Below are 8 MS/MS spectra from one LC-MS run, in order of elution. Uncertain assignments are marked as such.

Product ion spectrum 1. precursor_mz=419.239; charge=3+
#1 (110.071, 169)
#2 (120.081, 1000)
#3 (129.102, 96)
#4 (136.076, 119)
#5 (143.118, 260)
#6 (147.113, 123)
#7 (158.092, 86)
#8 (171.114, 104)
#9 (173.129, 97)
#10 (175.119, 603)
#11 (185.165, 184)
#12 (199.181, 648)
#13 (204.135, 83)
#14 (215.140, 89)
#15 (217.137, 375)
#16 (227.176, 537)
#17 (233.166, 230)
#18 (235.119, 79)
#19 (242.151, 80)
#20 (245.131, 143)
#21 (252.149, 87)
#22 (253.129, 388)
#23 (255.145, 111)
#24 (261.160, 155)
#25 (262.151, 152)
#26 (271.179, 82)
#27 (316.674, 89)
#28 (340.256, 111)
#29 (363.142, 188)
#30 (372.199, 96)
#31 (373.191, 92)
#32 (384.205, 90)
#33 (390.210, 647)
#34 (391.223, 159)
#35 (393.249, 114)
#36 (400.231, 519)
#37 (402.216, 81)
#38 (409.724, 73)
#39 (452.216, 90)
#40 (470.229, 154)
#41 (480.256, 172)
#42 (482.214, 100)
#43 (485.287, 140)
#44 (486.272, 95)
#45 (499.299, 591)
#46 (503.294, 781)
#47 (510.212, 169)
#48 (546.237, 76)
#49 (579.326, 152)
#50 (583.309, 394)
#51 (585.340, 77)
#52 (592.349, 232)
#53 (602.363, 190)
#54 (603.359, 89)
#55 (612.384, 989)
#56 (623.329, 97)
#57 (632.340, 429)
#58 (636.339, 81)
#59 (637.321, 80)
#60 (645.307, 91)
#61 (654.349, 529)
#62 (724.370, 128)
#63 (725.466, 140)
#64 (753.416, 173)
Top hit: AVT(-h2o)SEIAVLQSR
Certainty: tentative, 45%
Competing matches: AVTS(-h2o)EIAVLQSR (doubtful, 25%); AVTSE(-h2o)IAVLQSR (doubtful, 20%)
Localization is not certain.
Organism: Mus musculus
Matched peaks (top candidate): 143.118: a2, 158.092: y1-NH3, 171.114: b2, 175.119: y1, 252.149: y4^2+, 262.151: y2, 372.199: y3-H2O, 390.210: y3, 452.216: b5-H2O, 470.229: b5, 485.287: y4-H2O, 486.272: y4-NH3, 503.294: y4, 583.309: b6, 585.340: y5-NH3, 602.363: y5, 636.339: b7-H2O, 654.349: b7, 753.416: b8

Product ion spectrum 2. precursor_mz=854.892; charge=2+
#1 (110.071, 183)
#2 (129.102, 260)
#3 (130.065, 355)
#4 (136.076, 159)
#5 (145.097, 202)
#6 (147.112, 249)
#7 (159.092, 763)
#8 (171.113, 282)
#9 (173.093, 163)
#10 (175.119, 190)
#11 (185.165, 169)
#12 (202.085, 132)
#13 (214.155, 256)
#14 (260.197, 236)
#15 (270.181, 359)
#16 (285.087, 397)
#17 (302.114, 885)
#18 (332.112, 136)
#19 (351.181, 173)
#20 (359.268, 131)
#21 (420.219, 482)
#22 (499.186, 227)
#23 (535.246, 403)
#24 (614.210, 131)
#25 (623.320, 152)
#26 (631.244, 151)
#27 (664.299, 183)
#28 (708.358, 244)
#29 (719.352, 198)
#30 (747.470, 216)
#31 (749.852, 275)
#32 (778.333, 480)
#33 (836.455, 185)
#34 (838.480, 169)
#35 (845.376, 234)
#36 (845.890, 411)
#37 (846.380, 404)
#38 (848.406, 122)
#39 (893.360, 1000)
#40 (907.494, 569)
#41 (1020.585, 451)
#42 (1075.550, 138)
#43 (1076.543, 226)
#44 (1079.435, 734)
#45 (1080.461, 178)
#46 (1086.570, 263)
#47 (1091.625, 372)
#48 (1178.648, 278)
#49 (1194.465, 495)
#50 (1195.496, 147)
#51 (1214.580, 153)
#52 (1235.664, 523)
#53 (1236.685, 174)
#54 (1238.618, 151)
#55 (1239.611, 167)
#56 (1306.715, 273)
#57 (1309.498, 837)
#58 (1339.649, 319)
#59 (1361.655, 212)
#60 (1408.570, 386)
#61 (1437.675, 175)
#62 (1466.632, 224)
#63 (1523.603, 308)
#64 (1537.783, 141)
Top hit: QIAGDDMEIC(cam)ADELK as its M+1 isotope
Certainty: doubtful, 35%
Competing matches: LRVC(cam)M(ox)ENPRNSC(cam)R as its M+1 isotope (doubtful, 10%)
The fragments do not clearly separate these candidates.
Matched peaks (top candidate): 129.102: y1-H2O, 147.112: y1, 214.155: a2, 260.197: y2, 845.376: precursor-H2O^2+, 848.406: y7, 1466.632: y13

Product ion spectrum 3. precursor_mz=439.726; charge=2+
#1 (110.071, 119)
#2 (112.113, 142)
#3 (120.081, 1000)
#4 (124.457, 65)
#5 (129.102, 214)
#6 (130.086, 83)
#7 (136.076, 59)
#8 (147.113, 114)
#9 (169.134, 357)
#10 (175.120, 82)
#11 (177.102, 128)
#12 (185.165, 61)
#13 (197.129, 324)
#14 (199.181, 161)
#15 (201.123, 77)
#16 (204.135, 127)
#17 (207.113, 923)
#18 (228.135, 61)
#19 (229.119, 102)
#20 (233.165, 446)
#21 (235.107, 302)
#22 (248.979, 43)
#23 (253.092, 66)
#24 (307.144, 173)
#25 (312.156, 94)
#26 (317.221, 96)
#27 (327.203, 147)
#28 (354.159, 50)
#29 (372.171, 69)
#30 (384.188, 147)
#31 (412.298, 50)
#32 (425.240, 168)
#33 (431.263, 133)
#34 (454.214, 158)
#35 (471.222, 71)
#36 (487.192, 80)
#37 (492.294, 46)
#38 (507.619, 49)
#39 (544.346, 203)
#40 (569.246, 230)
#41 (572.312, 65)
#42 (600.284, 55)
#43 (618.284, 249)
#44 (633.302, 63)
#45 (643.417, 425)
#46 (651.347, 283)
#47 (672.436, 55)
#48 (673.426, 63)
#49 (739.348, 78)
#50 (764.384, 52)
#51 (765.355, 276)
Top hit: (+26)-IGLDFC(cam)K
Certainty: fairly confident, 90%
Competing matches: none close
Modified residues: an acetaldehyde adduct on the N-terminus and carbamidomethylation on C6
Intensity explained: 36%
Bonds covered: 6 of 6
Matched peaks: 112.113: a1, 120.081: immonium F, 129.102: y1-H2O, 130.086: y1-NH3, 147.113: y1, 169.134: a2, 197.129: b2, 307.144: y2, 425.240: b4, 454.214: y3, 569.246: y4, 572.312: b5, 739.348: y6

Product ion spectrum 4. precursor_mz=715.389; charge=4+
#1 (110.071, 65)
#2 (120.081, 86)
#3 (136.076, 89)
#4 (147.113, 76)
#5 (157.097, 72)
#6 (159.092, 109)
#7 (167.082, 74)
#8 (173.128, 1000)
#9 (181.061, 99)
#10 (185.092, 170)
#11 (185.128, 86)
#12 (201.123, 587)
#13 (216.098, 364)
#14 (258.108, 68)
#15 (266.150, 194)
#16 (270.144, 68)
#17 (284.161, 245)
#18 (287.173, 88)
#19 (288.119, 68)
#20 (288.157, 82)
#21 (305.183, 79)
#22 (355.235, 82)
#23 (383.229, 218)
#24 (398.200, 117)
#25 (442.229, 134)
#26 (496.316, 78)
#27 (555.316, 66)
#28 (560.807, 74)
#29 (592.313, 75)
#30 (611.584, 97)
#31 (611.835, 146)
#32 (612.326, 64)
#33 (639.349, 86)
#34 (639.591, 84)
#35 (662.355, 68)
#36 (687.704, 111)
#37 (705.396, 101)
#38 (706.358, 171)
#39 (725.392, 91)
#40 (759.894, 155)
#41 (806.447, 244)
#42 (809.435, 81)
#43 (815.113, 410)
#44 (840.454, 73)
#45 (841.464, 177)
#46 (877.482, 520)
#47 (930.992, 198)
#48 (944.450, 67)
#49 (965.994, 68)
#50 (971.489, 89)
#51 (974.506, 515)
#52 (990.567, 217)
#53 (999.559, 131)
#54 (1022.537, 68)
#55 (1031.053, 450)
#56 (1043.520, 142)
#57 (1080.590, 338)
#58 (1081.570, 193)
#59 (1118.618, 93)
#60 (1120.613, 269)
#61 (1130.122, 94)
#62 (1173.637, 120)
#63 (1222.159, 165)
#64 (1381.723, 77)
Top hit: SLSQPSVVLSGTAIHNFPAVQHQELAK
Certainty: confident, 99%
Competing matches: none close
Modified residues: none
Intensity explained: 66%
Bonds covered: 14 of 26
Organism: Mus musculus
Peptide ends: one end was not made by the enzyme
Matched peaks: 110.071: immonium H, 120.081: immonium F, 147.113: y1, 157.097: int. PS-CO, 167.082: int. PS-H2O, 173.128: a2, 185.092: int. PS, 185.128: int. AI, 201.123: b2, 216.098: int. SQ, 258.108: int. QE, 266.150: int. PSV-H2O, 270.144: b3-H2O, 284.161: int. PSV, 288.157: b3, 383.229: int. PSVV, 398.200: b4-H2O, 442.229: int. QELA, 496.316: int. PSVVL, 560.807: y10^2+, 687.704: y19^3+, 725.392: y6, 759.894: y13^2+, 815.113: y23^3+, 930.992: y17^2+, 965.994: y18-NH3^2+, 974.506: y18^2+, 1022.537: y19-NH3^2+, 1031.053: y19^2+, 1080.590: y20^2+, 1120.613: y10, 1130.122: y21^2+, 1173.637: y22^2+, 1222.159: y23^2+, 1381.723: y12

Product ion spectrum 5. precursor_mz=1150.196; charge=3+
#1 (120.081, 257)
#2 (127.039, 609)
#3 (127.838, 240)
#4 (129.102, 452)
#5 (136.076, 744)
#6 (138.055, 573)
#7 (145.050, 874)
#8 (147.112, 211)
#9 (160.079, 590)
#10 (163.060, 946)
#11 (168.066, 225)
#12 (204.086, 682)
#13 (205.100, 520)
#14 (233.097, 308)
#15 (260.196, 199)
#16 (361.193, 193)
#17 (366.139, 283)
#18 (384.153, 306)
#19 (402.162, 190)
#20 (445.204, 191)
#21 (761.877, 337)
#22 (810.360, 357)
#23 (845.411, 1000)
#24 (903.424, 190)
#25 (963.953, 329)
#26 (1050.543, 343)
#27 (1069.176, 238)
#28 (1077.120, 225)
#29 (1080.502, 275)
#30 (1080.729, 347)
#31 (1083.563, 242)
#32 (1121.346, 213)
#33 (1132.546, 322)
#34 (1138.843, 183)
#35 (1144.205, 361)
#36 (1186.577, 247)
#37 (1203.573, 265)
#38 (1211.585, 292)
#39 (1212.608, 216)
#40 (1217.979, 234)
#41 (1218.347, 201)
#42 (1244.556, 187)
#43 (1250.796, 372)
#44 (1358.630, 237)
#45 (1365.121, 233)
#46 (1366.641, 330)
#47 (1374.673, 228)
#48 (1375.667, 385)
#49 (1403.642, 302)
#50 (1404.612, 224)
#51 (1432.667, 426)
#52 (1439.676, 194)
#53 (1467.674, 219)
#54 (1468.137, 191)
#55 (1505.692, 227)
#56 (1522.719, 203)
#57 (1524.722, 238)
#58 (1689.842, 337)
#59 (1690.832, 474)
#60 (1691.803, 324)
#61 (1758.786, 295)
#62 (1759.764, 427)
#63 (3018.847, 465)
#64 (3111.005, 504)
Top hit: no reliable match

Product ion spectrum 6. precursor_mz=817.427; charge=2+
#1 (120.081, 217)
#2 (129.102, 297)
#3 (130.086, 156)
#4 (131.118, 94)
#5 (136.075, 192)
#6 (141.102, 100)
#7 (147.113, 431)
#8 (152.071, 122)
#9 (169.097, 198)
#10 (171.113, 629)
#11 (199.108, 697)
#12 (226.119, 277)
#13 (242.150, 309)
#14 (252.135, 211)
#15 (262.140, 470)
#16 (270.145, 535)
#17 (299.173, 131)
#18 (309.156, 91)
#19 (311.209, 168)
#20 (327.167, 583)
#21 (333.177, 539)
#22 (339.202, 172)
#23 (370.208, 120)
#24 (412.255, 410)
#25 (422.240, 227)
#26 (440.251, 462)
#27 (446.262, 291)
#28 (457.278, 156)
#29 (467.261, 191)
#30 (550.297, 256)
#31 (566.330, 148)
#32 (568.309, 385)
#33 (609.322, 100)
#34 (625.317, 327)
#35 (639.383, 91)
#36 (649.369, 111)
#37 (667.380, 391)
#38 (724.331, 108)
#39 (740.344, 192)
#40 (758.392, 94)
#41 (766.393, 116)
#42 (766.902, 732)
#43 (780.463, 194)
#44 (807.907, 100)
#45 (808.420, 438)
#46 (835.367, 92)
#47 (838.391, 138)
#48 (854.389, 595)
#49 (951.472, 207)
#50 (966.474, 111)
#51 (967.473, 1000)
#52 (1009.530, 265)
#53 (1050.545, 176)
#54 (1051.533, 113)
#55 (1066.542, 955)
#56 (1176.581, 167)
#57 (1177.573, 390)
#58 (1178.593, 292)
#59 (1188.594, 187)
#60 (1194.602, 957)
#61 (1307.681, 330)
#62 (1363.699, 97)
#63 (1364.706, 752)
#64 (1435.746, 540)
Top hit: unknown

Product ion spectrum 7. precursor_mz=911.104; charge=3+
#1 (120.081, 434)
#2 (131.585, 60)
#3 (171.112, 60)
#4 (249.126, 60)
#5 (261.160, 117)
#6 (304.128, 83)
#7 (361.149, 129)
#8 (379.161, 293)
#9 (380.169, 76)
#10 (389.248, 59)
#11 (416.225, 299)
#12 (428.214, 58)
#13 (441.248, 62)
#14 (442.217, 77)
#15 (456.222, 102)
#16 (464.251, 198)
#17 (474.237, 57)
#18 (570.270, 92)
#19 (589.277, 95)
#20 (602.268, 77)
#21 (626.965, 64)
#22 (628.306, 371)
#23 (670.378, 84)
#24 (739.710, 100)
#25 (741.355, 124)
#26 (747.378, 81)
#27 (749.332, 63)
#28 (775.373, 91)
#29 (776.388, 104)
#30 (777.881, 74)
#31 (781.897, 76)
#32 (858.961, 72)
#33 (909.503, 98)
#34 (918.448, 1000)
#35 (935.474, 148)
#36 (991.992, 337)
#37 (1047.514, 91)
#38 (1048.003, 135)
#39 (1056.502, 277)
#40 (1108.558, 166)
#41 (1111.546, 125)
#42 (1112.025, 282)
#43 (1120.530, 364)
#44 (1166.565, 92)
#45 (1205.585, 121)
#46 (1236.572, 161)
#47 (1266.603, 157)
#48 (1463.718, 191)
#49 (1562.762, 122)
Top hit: SSFGIQEFPAC(cam)IQASPVHFPN(deam)GSPR
Certainty: fairly confident, 90%
Competing matches: none close
Modified residues: carbamidomethylation on C11 and deamidation on N21
Intensity explained: 55%
Bonds covered: 9 of 24
Organism: Mus musculus
Matched peaks: 120.081: immonium F, 171.112: int. GI, 304.128: b3-H2O, 361.149: b4-H2O, 379.161: b4, 416.225: y4, 428.214: int. GIQE, 474.237: b5-H2O, 570.270: int. PAC(cam)IQ, 628.306: y6, 775.373: y7, 918.448: y17^2+, 1056.502: y19^2+, 1108.558: y10, 1112.025: y20-NH3^2+, 1120.530: y20^2+, 1205.585: y22^2+

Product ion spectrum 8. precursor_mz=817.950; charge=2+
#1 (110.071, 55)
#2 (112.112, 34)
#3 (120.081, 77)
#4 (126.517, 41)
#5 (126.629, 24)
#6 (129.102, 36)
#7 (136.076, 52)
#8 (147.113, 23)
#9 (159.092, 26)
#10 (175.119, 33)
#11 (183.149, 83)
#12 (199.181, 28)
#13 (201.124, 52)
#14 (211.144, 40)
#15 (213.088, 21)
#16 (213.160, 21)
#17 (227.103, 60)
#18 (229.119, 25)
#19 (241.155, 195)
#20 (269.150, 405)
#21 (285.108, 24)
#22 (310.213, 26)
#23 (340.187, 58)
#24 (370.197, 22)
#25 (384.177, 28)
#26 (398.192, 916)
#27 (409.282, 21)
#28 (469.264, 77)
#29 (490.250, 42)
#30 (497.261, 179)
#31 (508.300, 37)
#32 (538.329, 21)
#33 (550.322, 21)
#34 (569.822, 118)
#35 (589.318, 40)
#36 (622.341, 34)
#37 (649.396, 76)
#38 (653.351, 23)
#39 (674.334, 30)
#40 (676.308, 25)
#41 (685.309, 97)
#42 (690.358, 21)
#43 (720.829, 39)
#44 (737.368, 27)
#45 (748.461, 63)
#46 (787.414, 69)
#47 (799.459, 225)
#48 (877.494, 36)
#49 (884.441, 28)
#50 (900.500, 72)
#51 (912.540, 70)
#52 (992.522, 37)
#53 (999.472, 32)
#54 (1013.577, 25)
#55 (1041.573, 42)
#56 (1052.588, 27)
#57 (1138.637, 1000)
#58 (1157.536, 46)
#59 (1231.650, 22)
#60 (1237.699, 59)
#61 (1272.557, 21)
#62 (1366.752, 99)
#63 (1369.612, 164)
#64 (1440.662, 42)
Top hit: (+26)-IEEVPELPLVVEDK
Certainty: fairly confident, 85%
Competing matches: none close
Modified residues: an acetaldehyde adduct on the N-terminus
Intensity explained: 74%
Bonds covered: 9 of 13
Organism: Mus musculus
Matched peaks: 112.112: a1, 129.102: y1-H2O, 147.113: y1, 183.149: int. LP-CO, 201.124: int. EV-CO, 211.144: int. LP, 213.160: int. LV, 227.103: int. PE, 229.119: int. EV, 241.155: a2, 269.150: b2, 310.213: int. PLV, 340.187: int. PEL, 370.197: a3, 398.192: b3, 409.282: int. PLVV, 469.264: a4, 490.250: y4, 497.261: b4, 550.322: int. PELPL, 569.822: y10^2+, 589.318: y5, 649.396: int. PELPLV, 653.351: int. PLVVED, 799.459: y7, 912.540: y8, 1041.573: y9, 1138.637: y10, 1237.699: y11, 1366.752: y12

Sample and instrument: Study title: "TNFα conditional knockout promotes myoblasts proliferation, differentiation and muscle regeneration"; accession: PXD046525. Source organism: Mus musculus. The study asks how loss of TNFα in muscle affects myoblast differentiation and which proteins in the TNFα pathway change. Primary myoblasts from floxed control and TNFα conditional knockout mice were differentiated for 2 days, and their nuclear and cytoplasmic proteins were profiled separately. Conditions of this sample: material: primary myoblasts; genotype: floxed control (Tnf flox); time: 2 days differentiation; extract: nuclear protein fraction. Digested with trypsin. Data were collected with HCD fragmentation on Orbitrap Exploris 480.